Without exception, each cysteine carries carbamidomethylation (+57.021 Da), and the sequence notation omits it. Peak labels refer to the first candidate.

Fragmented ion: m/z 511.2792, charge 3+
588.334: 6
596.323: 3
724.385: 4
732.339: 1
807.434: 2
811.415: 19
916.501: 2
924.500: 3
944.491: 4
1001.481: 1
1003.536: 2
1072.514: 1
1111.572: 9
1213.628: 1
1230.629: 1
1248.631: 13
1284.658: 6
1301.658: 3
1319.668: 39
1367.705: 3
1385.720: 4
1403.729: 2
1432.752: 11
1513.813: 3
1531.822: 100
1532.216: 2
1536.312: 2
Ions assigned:
  588.33 y6
  807.43 b7
  916.50 a8
  944.49 b8
  1111.57 y10
  1213.63 b11
  1230.63 y11-18
  1248.63 y11
  1284.66 b12
  1301.66 y12-18
  1319.67 y12
  1367.71 b13-18
  1385.72 b13
  1432.75 y13
  1531.82 precursor
Proposed peptides: {"VIAHGK(+86.04)DHPTAATK": 0.85, "anything else": 0.15}
Mods: hydroxyisobutyrylation on K6
Molecular formula: C67H110N20O21
Monoisotopic mass: 1530.8154 Da
Precursor mass error: +0.2 ppm
Intensity explained: 82%
Cleavages seen: 9 of 13
Precursor neutral mass: 1530.816 Da

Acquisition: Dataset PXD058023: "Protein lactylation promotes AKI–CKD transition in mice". Source species: Mus musculus. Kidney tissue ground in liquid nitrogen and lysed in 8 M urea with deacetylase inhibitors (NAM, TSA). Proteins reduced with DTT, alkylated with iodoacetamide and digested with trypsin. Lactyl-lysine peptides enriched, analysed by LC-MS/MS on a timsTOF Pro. Sample conditions: material: kidney. Proteolysis was carried out with trypsin. What were the spectra measured on? timsTOF Pro. Peaks come from MaxQuant's processed lists, in which most multiply charged fragments are given as 1+.